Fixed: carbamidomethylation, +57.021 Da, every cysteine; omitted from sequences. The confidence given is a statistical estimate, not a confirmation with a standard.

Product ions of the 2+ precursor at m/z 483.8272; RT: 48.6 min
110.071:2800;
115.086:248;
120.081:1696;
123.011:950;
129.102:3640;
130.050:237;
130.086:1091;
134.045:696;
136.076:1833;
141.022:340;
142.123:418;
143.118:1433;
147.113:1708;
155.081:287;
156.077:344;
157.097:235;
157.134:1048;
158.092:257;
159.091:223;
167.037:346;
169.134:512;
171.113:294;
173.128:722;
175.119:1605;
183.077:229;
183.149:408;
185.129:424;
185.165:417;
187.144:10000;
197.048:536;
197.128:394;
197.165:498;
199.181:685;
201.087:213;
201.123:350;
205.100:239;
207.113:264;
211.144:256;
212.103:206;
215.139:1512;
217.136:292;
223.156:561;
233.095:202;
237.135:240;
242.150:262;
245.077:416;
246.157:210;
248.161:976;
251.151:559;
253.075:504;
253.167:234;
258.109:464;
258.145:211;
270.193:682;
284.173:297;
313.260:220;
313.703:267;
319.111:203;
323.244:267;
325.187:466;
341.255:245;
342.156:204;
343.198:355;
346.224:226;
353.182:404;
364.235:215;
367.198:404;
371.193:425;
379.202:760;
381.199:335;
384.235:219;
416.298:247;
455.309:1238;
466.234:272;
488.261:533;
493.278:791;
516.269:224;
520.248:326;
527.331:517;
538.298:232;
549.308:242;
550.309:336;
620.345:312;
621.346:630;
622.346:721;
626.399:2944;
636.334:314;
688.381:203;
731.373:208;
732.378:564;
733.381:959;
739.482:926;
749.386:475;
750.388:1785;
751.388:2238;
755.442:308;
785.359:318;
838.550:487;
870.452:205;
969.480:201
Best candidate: KVIPVALAR
Chance of being right: 45%
Other candidates: KVIPVAIAR (45%)
I/L variants: identical fragment masses.
Identified fragments, assuming the first: 158.092 = y1-NH3; 175.119 = y1; 211.144 = b2-NH3; 246.157 = y2; 313.260 = a3; 313.703 = y6^2; 323.244 = b3-H2O; 341.255 = b3; 626.399 = y6; 739.482 = y7; 838.550 = y8
Probably co-isolated: TIEAGIMTK (2+), giving 147.113 = y1; 215.139 = b2; 248.161 = y2; 379.202 = y3; 549.308 = y5; 620.345 = y6; 749.386 = y7

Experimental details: Proteins were proteolysed with trypsin. Setup: Orbitrap Exploris 480, HCD.